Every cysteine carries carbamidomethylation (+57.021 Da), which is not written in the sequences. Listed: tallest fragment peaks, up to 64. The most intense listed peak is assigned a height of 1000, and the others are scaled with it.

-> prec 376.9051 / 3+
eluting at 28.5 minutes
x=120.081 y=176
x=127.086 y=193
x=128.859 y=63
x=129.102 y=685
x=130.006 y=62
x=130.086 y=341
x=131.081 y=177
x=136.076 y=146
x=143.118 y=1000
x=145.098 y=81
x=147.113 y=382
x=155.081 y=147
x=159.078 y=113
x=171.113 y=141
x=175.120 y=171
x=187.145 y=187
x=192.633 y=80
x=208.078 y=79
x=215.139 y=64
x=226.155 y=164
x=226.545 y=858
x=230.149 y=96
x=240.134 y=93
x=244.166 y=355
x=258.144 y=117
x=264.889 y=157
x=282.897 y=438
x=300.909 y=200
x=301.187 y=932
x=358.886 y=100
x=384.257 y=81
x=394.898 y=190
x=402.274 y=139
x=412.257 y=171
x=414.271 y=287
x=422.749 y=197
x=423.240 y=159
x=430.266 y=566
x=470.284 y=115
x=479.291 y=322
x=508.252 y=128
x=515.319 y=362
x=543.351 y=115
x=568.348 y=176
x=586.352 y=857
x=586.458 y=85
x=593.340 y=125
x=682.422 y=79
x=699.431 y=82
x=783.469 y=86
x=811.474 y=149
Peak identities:
301.187 → y3
586.352 → y6
129.102 → y1-H2O
430.266 → b4
147.113 → y1
515.319 → y5
244.166 → y2
130.086 → y1-NH3
414.271 → y4
568.348 → y6-H2O
412.257 → b4-H2O
226.155 → y2-H2O
402.274 → a4
543.351 → b5
230.149 → b2
Ranking:
- KTSIIATIGPK (99%)
Explained intensity: 46%; Bonds covered: 8 of 10; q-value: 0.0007; Neutral mass: 1127.693 Da; Order taken from the database: K1-T2, S3-I4

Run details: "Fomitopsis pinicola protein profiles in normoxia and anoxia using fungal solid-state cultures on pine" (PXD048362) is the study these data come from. The material is from Fomitopsis pinicola. Protease used: trypsin. The instrument was Orbitrap Exploris 480.